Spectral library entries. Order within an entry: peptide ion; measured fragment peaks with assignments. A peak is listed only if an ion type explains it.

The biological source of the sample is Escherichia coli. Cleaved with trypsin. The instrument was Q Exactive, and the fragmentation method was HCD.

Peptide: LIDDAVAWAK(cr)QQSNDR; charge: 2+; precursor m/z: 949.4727
175.119 : 0.34 "y1"
187.071 : 0.06 "internal-DA"
199.181 : 0.38 "a2"
227.175 : 0.17 "b2"
286.139 : 0.13 "internal-DAV"
290.146 : 0.07 "y2"
302.098 : 0.39 "internal-DDA"
342.204 : 0.08 "b3"
344.145 : 0.11 "internal-IDD"
357.176 : 0.06 "internal-DAVA"
401.167 : 0.33 "internal-DDAV"
404.189 : 0.08 "y3"
415.182 : 0.36 "internal-IDDA"
457.230 : 0.08 "b4"
491.221 : 0.23 "y4"
500.270 : 0.10 "a5"
528.266 : 0.18 "b5"
602.253 : 0.06 "y5-NH3"
619.279 : 0.16 "y5"
730.315 : 0.06 "y6-NH3"
747.338 : 0.26 "y6"
943.460 : 0.43 "y7"
1014.497 : 0.69 "y8"
1200.578 : 0.75 "y9"
1271.615 : 1.00 "y10"
1370.682 : 0.22 "y11"
1441.708 : 0.08 "y12"
1671.778 : 0.09 "y14"
Confidence: almost certain

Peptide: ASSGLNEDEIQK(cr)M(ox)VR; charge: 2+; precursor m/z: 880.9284
159.077 : 0.16 "b2"
175.119 : 0.52 "y1"
216.099 : 0.13 "internal-NE-CO"
228.098 : 0.14 "b3-H2O"
244.093 : 0.21 "internal-NE"
258.146 : 0.17 "internal-SGL"
274.187 : 0.34 "y2"
285.120 : 0.35 "b4-H2O"
303.131 : 0.28 "b4"
357.225 : 0.15 "y3-CH4SO"
421.222 : 0.47 "y3"
553.346 : 0.24 "y4-CH4SO"
617.346 : 0.45 "y4"
681.406 : 0.46 "y5-CH4SO"
745.404 : 1.00 "y5"
794.492 : 0.28 "y6-CH4SO"
858.494 : 0.42 "y6"
923.531 : 0.25 "y7-CH4SO"
987.533 : 0.27 "y7"
1102.558 : 0.62 "y8"
1167.608 : 0.34 "y9-CH4SO"
1231.599 : 0.39 "y9"
1281.648 : 0.60 "y10-CH4SO"
1345.646 : 0.51 "y10"
Confidence: almost certain

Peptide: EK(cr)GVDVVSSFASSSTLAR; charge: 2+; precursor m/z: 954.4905
175.119 : 0.19 "y1"
308.161 : 1.00 "b2-H2O"
326.171 : 0.31 "b2"
353.219 : 0.12 "internal-K(cr)GV"
365.182 : 0.68 "b3-H2O"
371.195 : 0.08 "internal-GVDV"
383.193 : 0.26 "b3"
464.251 : 0.23 "b4-H2O"
468.244 : 0.09 "internal-K(cr)GVD"
579.278 : 0.51 "b5-H2O"
634.355 : 0.10 "y6"
678.347 : 0.13 "b6-H2O"
696.356 : 0.10 "b6"
721.385 : 0.19 "y7"
792.423 : 0.27 "y8"
939.493 : 0.21 "y9"
1026.521 : 0.27 "y10"
1113.556 : 0.99 "y11"
1212.623 : 0.67 "y12"
1311.694 : 0.23 "y13"
1426.719 : 0.51 "y14"
1525.792 : 0.08 "y15"
1582.809 : 0.28 "y16"
Confidence: almost certain

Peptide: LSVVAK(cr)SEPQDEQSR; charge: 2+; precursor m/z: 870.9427
175.119 : 0.07 "y1"
201.124 : 0.12 "b2"
262.151 : 0.06 "y2"
268.166 : 0.18 "internal-AK(cr)"
282.181 : 0.46 "b3-H2O"
284.161 : 0.06 "internal-K(cr)S"
286.176 : 0.09 "internal-SVV"
300.192 : 0.19 "b3"
357.214 : 0.08 "internal-SVVA"
367.235 : 0.13 "internal-VAK(cr)"
371.269 : 0.07 "a4"
390.210 : 0.07 "y3"
399.260 : 0.08 "b4"
519.253 : 0.20 "y4"
634.278 : 0.06 "y5"
859.391 : 1.00 "y7"
988.433 : 0.23 "y8"
1075.466 : 0.82 "y9"
1271.589 : 0.33 "y10"
1342.626 : 0.41 "y11"
1441.705 : 0.10 "y12"
Confidence: almost certain